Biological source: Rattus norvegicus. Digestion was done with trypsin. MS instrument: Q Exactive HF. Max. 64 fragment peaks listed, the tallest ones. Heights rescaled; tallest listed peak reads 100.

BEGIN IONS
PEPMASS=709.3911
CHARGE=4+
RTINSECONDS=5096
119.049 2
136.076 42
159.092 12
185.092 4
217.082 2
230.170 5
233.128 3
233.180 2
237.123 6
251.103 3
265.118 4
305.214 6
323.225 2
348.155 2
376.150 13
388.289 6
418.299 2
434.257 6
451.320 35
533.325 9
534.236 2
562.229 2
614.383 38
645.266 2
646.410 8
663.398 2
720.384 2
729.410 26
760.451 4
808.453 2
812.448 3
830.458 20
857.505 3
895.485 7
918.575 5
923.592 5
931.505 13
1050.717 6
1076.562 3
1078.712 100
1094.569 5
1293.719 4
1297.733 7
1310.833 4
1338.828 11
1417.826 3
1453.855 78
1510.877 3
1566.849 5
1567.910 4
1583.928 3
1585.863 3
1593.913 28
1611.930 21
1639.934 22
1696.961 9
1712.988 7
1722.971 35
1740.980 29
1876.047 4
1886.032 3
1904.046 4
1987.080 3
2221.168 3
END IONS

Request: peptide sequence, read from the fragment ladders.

At charge 4+, a precursor m/z of 709.3911 gives a neutral mass of 2833.535 Da.

y-ion ladder, read starting at the C-terminus, from H2O plus a proton (19.018):
y1 451.320: +432.302 = K(+304.21)
y2 614.383: +163.063 = Y
y3 729.410: +115.027 = D
y4 830.458: +101.048 = T
y5 931.505: +101.047 = T
y6 1094.569: +163.064 = Y
Intact peptide (MH+) less the final y ion: 1739.97 = an unread stretch

b ladder, read from the N-terminal end, beginning with a proton (1.007):
b1 434.257: +433.250 = E with the terminal +304.21
b2 533.325: +99.068 = V
b3 646.410: +113.085 = L/I
b4 1078.712: +432.302 = K(+304.21)
b6 1338.828: +260.116 = a gap that may be L/I + M(+15.99), or P + Y (this step gives no order)
b7 1453.855: +115.027 = D
b8 1639.934: +186.079 = W
b9 1740.980: +101.046 = T
b10 1904.046: +163.066 = Y
b 2221.168: +317.122 = a gap that may be M + W (this step gives no order)
Between the last b ion and the whole peptide (MH+ - H2O): 595.36 = a gap that may be K(+304.21) + Y (this step gives no order)

Reading, N- to C-terminus: [TMTpro]-EVLK[TMTpro][260.116 Da]DWTYTTDYK[TMTpro] (unresolved stretches are given as masses). Mass does not tell L from I, so L stands for either.

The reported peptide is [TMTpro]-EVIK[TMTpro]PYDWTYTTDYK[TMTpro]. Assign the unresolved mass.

260.116 = PY (calculated 260.116)
Calculated mass 2833.536 Da; observed 2833.535 Da.

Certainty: 0.99
Explained peaks: {"451.320": "y1", "614.383": "y2", "729.410": "y3", "830.458": "y4", "931.505": "y5", "1094.569": "y6", "434.257": "b1", "533.325": "b2", "646.410": "b3", "1078.712": "b4", "1338.828": "b6", "1453.855": "b7", "1639.934": "b8", "1740.980": "b9", "1904.046": "b10", "2221.168": "b13", "812.448": "y4-H2O", "1076.562": "y6-H2O", "1722.971": "b9-H2O", "1886.032": "b10-H2O", "1987.080": "b11-H2O", "1050.717": "a4", "1310.833": "a6", "1611.930": "a8", "1712.988": "a9", "1876.047": "a10", "217.082": "internal TD", "237.123": "internal TY-CO", "265.118": "internal TY", "376.150": "internal PYD", "562.229": "internal PYDW", "808.453": "internal K[TMTpro]PYD", "136.076": "imm Y", "159.092": "imm W", "305.214": "intact tag"}